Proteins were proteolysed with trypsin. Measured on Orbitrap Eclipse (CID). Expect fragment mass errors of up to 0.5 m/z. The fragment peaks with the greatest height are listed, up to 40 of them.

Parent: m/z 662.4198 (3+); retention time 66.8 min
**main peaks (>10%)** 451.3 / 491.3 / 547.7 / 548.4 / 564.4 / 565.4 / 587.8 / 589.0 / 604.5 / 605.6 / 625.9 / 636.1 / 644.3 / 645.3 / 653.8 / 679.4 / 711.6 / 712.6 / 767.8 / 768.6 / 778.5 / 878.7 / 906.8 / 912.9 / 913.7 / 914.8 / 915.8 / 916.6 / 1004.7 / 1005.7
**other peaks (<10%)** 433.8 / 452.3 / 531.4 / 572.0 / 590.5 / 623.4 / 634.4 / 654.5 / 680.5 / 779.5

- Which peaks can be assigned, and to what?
  451.3 (y1), 564.4 (y2), 679.4 (y3), 778.5 (y4), 1004.7 (y6), 433.8 (b2++), 491.3 (b3++), 604.5 (b5++), 653.8 (b6++), 711.6 (b7++), 767.8 (b8++), 452.3 (y1 isotope), 565.4 (y2 isotope), 680.5 (y3 isotope), 779.5 (y4 isotope), 1005.7 (y6 isotope)

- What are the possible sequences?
  [TMTpro]-K[TMTpro]EDLLVDLK[TMTpro], probability 0.99